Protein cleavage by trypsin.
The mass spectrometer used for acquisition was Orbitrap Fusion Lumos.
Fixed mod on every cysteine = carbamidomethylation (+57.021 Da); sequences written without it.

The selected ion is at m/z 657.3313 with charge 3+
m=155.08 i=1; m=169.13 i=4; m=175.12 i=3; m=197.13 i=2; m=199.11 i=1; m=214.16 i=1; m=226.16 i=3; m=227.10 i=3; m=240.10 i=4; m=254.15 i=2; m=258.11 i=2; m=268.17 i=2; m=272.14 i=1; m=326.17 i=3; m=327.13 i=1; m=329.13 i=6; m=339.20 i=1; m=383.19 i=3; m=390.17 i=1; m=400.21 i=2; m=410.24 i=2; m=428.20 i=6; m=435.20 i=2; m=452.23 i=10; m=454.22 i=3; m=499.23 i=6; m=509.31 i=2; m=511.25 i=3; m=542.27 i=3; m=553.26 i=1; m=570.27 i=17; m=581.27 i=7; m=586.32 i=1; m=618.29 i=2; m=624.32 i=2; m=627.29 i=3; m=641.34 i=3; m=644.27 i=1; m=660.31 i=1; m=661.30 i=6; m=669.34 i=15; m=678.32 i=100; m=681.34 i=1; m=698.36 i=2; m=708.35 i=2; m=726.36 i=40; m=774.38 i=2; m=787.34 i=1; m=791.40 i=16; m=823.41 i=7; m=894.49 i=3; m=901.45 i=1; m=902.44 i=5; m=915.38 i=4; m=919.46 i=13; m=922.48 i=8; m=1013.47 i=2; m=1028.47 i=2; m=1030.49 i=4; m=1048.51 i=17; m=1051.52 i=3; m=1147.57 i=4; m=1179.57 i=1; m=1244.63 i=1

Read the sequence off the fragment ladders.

Precursor m/z 657.3313, charge 3+, neutral mass 1968.972 Da.

Series: y; read from: C-terminus; start: water plus a proton (19.018):
y1 175.12: +156.10 = R
y3 452.23: +277.11 = a gap, perhaps N + Y
y4 581.27: +129.04 = E
y5 678.32: +97.05 = P
y6 791.40: +113.08 = L/I
y7 919.46: +128.06 = Q
y8 1048.51: +129.05 = E
y9 1147.57: +99.06 = V
y10 1244.63: +97.06 = P
From the end of the y ladder to the whole peptide (MH+): 725.35 = an open gap

Series: b; read from: N-terminus; start: a proton (1.007):
b? 329.13: +328.12 = an open gap
b? 428.20: +99.07 = V
b? 499.23: +71.03 = A
b? 570.27: +71.04 = A
b? 669.34: +99.07 = V
b? 726.36: +57.02 = G
b? 823.41: +97.05 = P
b? 922.48: +99.07 = V
b? 1051.52: +129.04 = E

Result: (328.12 Da)VAAVGPVEQLPE(277.11 Da)R, incomplete where a mass is shown. L = Leu or Ile.

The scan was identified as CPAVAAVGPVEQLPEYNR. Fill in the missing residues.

Gap 328.12 -> C(+57.02)PA (328.121)
Gap 277.11 -> YN (277.106)
Its calculated mass is 1968.973 Da, and the precursor gives 1968.972.

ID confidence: secure, 98%
Assigned peaks: 175.12 y1, 452.23 y3, 581.27 y4, 678.32 y5, 791.40 y6, 919.46 y7, 1048.51 y8, 1147.57 y9, 1244.63 y10, 329.13 b3, 428.20 b4, 499.23 b5, 570.27 b6, 669.34 b7, 726.36 b8, 823.41 b9, 922.48 b10, 1051.52 b11, 272.14 y2-NH3, 435.20 y3-NH3, 660.31 y5-H2O, 661.30 y5-NH3, 774.38 y6-NH3, 901.45 y7-H2O, 902.44 y7-NH3, 1030.49 y8-H2O, 708.35 b8-H2O, 542.27 a6, 641.34 a7, 698.36 a8, 894.49 a10, 169.13 int. PV-CO, 197.13 int. PV, 199.11 int. PE-CO, 227.10 int. PE, 240.10 int. EQ-H2O, 254.15 int. VGP, 258.11 int. EQ, 268.17 int. PAV, 326.17 int. PVE, 339.20 int. QLP, 383.19 int. GPVE, 390.17 int. PEY, 410.24 int. PAVAA, 509.31 int. PAVAAV